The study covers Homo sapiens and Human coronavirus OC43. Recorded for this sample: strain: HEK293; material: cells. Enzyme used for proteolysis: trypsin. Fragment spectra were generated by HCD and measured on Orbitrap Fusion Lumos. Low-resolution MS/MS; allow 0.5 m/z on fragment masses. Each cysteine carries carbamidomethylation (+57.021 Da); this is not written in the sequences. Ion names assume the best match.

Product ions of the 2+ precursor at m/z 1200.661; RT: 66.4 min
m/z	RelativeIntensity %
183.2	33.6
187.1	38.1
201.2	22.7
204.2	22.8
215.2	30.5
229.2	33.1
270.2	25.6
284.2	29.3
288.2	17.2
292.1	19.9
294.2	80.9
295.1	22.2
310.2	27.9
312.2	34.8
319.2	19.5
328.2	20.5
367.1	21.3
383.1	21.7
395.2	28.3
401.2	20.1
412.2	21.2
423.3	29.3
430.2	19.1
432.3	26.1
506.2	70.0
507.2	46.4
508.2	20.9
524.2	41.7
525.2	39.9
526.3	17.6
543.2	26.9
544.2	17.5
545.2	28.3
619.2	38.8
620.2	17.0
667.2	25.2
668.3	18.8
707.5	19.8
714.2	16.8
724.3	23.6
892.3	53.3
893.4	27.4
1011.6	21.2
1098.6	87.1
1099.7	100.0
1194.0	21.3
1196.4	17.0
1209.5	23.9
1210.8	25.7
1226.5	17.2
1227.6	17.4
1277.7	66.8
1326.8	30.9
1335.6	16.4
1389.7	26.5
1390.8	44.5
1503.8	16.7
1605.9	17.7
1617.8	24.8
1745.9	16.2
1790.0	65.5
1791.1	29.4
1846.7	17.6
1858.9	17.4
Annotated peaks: y2-NH3 = 187.1, y2 = 204.2, b3-H2O = 270.2, b3 = 288.2, y3 = 319.2, b5-H2O = 412.2, b5 = 430.2, y4 = 432.3, b6 = 543.2, y5 = 545.2, b10 = 1011.6, y11 = 1098.6, y12 = 1226.5, y13 = 1389.7
First choice: STVAALLQNLYQPTGGQLLLDGK 90%
Modified residues: none
Monoisotopic mass: 2399.3060 Da
Backbone bonds with an ion: 10 of 22
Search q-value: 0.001
Organism: Homo sapiens
Precursor neutral mass: 2399.307 Da
Residues the ladder does not order: S1-V3, L7-L10, P13-L18, G22-K23